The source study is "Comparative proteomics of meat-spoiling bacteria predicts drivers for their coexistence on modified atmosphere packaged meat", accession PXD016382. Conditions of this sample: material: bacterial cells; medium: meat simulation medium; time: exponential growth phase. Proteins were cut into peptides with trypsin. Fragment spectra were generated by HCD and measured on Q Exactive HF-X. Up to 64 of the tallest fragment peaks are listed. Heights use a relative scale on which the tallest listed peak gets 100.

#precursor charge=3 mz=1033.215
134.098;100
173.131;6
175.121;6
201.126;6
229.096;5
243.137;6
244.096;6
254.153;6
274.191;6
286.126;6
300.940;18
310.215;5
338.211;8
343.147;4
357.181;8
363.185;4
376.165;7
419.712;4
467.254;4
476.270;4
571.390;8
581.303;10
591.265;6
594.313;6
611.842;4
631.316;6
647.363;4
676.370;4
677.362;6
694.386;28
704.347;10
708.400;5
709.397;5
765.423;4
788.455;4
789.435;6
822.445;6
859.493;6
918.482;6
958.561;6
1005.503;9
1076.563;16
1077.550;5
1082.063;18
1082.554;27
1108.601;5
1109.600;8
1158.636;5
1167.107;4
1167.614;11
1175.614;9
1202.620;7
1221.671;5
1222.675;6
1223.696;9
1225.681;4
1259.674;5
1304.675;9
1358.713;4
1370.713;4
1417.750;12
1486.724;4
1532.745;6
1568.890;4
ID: [Gln->pyro-Glu]-QLIENLAGIPTEVHLSSEFGYNMPLLTK, 90%
Modifications: cyclisation to pyroglutamate on the N-terminus
Calculated mass: 3096.5842 Da
Intensity explained: 26%
Cleavages seen: 10 of 27
Protein match: Glutamine--fructose-6-phosphate aminotransferase [isomerizing] (glmS, A0AAW9JYT9)
Position in protein: 312-339
Organism: Carnobacterium maltaromaticum
Observed mass: 3096.623 Da
Identified fragments: [(694.386, "b6"), (1082.063, "y19++"), (1167.614, "y21++ 13C"), (581.303, "b5"), (571.390, "y5"), (357.181, "internal-IEN"), (338.211, "b3"), (1202.620, "y22++"), (677.362, "b6-NH3"), (918.482, "y16++"), (822.445, "b8"), (310.215, "a3"), (343.147, "internal-NMP"), (1167.107, "y21++"), (467.254, "b4"), (765.423, "b7"), (1486.724, "y13"), (676.370, "b6-H2O")]
Probable second peptide in the scan: TVYDGILEVASEEALLMGR (2+, m/z 1033.54): y1 175.121, b2 201.126, y3 363.185, y4 476.270, y7 789.435, y12 1304.675, y13 1417.750